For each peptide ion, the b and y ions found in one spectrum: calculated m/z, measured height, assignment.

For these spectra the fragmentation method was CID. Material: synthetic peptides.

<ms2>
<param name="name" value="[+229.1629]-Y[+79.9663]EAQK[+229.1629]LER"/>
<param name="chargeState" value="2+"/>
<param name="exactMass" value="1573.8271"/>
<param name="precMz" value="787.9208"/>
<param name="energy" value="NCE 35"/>
<masses>304.162 417.246 473.200 487.303 551.825 579.802 602.242 636.344 673.280 700.865 774.503 801.338 902.562 973.599 1102.642 1158.596 1271.680 1400.723</masses>
<heights>11.00 18.99 26.00 8.00 5.00 20.00 60.01 16.00 56.01 100.00 47.00 27.00 18.99 60.99 25.00 20.00 23.00 79.98</heights>
<ann>"y2" "y3" "b1" "y6++" "y7++" "b5++" "b2" "b6++" "b3" "b7++" "y4" "b4" "y5" "y6" "y7" "b5" "b6" "b7"</ann>
</ms2>

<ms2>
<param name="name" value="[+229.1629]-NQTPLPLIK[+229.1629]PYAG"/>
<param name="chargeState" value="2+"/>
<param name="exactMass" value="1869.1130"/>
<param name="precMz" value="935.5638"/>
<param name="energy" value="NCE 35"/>
<masses>344.213 407.193 472.272 544.339 573.319 670.372 699.932 732.471 763.961 764.450 780.997 783.456 862.529 877.534 880.509 898.048 990.619 993.593 1087.671 1106.677 1200.755 1297.808 1398.856 1463.935 1526.914</masses>
<heights>8.00 2.00 18.01 2.00 31.01 1.00 2.00 100.00 5.00 29.00 2.00 30.00 26.00 12.00 3.00 30.00 2.00 15.00 37.01 23.00 2.00 52.98 11.00 7.00 4.00</heights>
<ann>"b1" "y4" "b2" "y8++" "b3" "b4" "y11++" "b9++" "y12++" "y5" "b10++" "b5" "b11++" "y6" "b6" "b12++" "y7" "b7" "y8" "b8" "y9" "y10" "y11" "b9" "y12"</ann>
</ms2>

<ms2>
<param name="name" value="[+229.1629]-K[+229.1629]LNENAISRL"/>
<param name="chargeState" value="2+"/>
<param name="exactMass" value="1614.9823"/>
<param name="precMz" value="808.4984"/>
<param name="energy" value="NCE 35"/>
<masses>375.235 515.288 529.324 559.356 564.843 587.428 621.385 664.901 673.399 700.512 742.951 814.555 916.485 943.598 1029.569 1057.641 1128.678 1241.762 1328.794</masses>
<heights>6.67 6.67 60.01 39.99 100.00 46.66 39.99 33.33 93.31 20.00 73.34 20.00 33.33 73.34 53.32 20.00 20.00 20.00 13.33</heights>
<ann>"y3" "y9++" "b5++" "y5" "b6++" "b1" "b7++" "b8++" "y6" "b2" "b9++" "b3" "y8" "b4" "y9" "b5" "b6" "b7" "b8"</ann>
</ms2>

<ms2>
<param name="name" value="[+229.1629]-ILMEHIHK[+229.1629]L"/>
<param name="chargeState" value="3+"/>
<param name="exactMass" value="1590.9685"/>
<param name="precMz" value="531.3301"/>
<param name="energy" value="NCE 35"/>
<masses>313.713 343.254 370.255 427.244 438.784 456.338 483.786 489.360 503.306 552.315 568.826 587.379 625.368 626.419 716.421 739.503 853.480 966.564</masses>
<heights>34.01 3.00 15.00 100.00 20.00 5.00 21.00 37.99 3.00 15.00 1.00 4.00 6.00 72.02 37.99 7.00 20.00 14.00</heights>
<ann>"y3++" "b1" "y4++" "b5++" "y5++" "b2" "b6++" "y2" "y6++" "b7++" "y7++" "b3" "y8++" "y3" "b4" "y4" "b5" "b6"</ann>
</ms2>

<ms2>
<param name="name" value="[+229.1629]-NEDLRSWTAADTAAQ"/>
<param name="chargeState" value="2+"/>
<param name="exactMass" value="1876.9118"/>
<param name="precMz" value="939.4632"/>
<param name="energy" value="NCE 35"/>
<masses>344.213 473.256 588.283 589.283 616.317 651.836 687.354 701.367 744.868 795.391 830.910 857.468 866.429 1130.579 1177.560 1231.627 1290.644 1302.664 1373.701 1405.671 1488.728 1660.813 1731.850</masses>
<heights>2.00 4.00 49.00 8.00 2.00 3.00 7.00 2.00 100.00 20.00 41.99 9.00 60.99 3.00 1.00 2.00 34.01 3.00 3.00 3.00 3.00 1.00 2.00</heights>
<ann>"b1" "b2" "b3" "y11++" "b8++" "b9++" "b10++" "b4" "b11++" "b12++" "b13++" "b5" "b14++" "b7" "y11" "b8" "y12" "b9" "b10" "y13" "b11" "b13" "b14"</ann>
</ms2>

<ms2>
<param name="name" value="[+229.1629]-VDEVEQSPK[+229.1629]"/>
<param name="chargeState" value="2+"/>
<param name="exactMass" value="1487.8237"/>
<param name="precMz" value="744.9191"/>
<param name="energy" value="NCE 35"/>
<masses>329.239 376.276 444.266 473.328 560.361 573.308 672.377 688.419 801.419 817.462 916.530 929.478 1016.510 1045.573 1113.562 1160.600</masses>
<heights>17.00 28.00 75.00 100.00 34.01 52.98 41.99 34.01 54.00 38.99 32.01 47.00 52.00 47.00 3.00 31.01</heights>
<ann>"b1" "y1" "b2" "y2" "y3" "b3" "b4" "y4" "b5" "y5" "y6" "b6" "b7" "y7" "b8" "y8"</ann>
</ms2>